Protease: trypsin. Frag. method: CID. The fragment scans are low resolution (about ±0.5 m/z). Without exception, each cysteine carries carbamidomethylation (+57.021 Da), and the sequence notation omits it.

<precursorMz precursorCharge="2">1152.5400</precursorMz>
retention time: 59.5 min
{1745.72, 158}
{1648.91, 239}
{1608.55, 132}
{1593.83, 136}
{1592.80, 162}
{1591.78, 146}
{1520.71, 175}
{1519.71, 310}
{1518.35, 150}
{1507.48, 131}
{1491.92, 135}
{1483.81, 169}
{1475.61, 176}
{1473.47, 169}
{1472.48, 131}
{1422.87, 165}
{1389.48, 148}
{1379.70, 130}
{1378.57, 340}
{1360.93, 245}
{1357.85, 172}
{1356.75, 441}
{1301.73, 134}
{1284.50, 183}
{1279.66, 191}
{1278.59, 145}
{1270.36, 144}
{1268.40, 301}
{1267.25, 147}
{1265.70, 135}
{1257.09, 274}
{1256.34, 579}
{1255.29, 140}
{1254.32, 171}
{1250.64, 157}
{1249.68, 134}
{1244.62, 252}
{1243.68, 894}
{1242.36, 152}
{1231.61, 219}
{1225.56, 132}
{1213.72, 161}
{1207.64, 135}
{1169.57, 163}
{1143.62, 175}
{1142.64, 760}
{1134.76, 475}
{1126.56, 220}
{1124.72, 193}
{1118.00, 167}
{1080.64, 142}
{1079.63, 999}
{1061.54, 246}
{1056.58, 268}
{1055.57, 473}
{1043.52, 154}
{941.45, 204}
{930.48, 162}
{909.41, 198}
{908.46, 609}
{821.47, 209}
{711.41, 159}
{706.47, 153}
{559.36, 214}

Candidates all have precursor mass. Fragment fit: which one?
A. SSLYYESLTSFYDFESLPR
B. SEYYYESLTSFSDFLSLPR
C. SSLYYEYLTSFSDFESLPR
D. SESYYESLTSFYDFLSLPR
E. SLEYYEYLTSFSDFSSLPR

E

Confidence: firm
Labelled peaks:
* 559.36 = y5
* 706.47 = y6
* 821.47 = y7
* 908.46 = y8
* 1055.57 = y9
* 1142.64 = y10
* 1243.68 = y11
* 1356.75 = y12
* 1519.71 = y13
* 1648.91 = y14
* 1061.54 = b8
* 1249.68 = b10
* 1483.81 = b12
* 1745.72 = b14
* 930.48 = b7-H2O
* 1043.52 = b8-H2O
* 1231.61 = b10-H2O
* 1378.57 = b11-H2O
* 909.41 = y8 M+1
* 1056.58 = y9 M+1
* 1244.62 = y11 M+1
* 1357.85 = y12 M+1
* 1379.70 = b11-H2O M+1
* 1520.71 = y13 M+1